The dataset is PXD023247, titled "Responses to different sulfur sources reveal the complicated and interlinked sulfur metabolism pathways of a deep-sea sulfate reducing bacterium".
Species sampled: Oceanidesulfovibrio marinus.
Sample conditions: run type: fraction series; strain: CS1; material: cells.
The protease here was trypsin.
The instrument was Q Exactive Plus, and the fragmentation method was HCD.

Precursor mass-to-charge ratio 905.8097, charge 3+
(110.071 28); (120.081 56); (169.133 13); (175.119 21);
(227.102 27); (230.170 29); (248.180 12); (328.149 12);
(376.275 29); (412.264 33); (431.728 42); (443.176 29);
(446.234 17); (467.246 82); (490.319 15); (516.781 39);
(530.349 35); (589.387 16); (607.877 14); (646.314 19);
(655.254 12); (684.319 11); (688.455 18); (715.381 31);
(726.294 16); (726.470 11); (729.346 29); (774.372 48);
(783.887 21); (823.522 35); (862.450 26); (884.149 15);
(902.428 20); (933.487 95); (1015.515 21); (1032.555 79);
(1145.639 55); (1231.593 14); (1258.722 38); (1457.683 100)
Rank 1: (+229.16)-IGGEEFAVLLPETDLQGAAEAAER
Estimated confidence: 99%
Calculated monoisotopic mass: 2714.3966 Da; Precursor mass error: +3.9 ppm; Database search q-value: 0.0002; Order not fixed by the main ion series: I1-E5, P11-E12, T13-D14, G17-A18, A19-E20, A21-E23
Fragment ions: imm F at 120.081 | y(1) at 175.119 | int(PE) at 227.102 | intact tag at 230.170 | int(PET) at 328.149 | int(PETD) at 443.176 | y(4) at 446.234 | y(6) at 646.314 | int(PETDLQ) at 684.319 | b(5) at 715.381 | y(14)²⁺ at 729.346 | y(8) at 774.372 | b(6) at 862.450 | y(9) at 902.428 | b(7) at 933.487 | y(10) at 1015.515 | b(8) at 1032.555 | b(9) at 1145.639 | y(12) at 1231.593 | b(10) at 1258.722 | y(14) at 1457.683